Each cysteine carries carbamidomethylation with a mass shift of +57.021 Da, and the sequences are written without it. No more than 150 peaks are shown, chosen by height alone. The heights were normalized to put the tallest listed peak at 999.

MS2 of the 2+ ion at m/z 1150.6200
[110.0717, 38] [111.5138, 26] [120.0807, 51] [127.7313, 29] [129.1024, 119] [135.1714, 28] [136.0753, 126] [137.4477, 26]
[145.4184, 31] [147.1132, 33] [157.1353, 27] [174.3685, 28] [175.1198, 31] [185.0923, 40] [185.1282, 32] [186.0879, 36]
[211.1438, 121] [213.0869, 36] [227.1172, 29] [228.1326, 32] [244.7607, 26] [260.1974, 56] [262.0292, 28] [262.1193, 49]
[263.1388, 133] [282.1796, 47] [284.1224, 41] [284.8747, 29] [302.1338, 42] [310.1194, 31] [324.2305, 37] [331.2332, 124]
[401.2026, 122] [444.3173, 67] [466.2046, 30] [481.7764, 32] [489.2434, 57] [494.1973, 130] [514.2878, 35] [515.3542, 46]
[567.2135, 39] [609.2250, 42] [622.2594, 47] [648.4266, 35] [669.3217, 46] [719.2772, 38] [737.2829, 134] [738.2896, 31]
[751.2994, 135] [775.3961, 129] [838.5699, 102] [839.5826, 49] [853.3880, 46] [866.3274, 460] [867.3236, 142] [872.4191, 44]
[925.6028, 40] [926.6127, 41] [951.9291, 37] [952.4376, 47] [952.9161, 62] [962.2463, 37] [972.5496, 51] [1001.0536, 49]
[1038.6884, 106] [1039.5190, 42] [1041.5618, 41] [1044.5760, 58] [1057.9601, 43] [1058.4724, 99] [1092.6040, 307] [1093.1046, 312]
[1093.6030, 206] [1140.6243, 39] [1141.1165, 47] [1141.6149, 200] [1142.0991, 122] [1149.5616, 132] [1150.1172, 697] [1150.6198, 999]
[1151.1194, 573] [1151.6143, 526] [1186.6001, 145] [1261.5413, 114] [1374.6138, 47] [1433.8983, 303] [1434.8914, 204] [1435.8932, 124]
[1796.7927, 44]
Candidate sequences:
1) DPSGHDQEPQAVLSPLIAIALK picked at isotope +1, highly likely, 90%
Modifications: none
Elemental formula: C102H167N27O33
Theoretical neutral mass: 2298.2220 Da
Intensity explained: 70%
Protein match: Phosphoglucomutase-like protein 5 (PGM5, Q15124)
Position in protein: 529-550
Species: Homo sapiens
Observed mass: 2299.225 Da (M+1 peak)
Order taken from the database: S3-H5, P9-V12, P15-I17
Identified fragments: parent++ isotope at 1150.6198, parent++ at 1150.1172, parent++ 2nd isotope at 1151.1194, parent++ 3rd isotope at 1151.6143, b8 at 866.3274, y21++ isotope at 1093.1046, y21++ at 1092.6040, y14 at 1433.8983, y21++ 2nd isotope at 1093.6030, y14 isotope at 1434.8914, parent-NH3++ at 1141.6149, b8 isotope at 867.3236, b7 at 737.2829, b5 at 494.1973, y3 at 331.2332, y14 2nd isotope at 1435.8932, int. PL at 211.1438, y1-H2O at 129.1024, b12 at 1261.5413, y10 at 1038.6884, y8 at 838.5699, y4 at 444.3173, y2 at 260.1974, b13 at 1374.6138, int. PSGHDQ at 622.2594, y5 at 515.3542, b6 at 609.2250, y9 isotope at 926.6127, a2 at 185.0923, y9 at 925.6028, b7-H2O at 719.2772, immonium H at 110.0717, b2 at 213.0869, y1 at 147.1132, int. IA at 185.1282, b7 isotope at 738.2896, a5 at 466.2046

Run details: The sample originates from Homo sapiens. FFPE tissue protein extraction, FASP digestion, Super-SILAC heavy standard spike-in, SAX fractionation into 6 fractions, LC-MS/MS on a Q Exactive. Sample details: material: prostate tissue, FFPE radical prostatectomy; method: Super-SILAC spike-in standard, Q Exactive; extract: whole cell protein extract, FASP digest, SAX fractionation. The protease here was trypsin. Method used for fragmentation: HCD.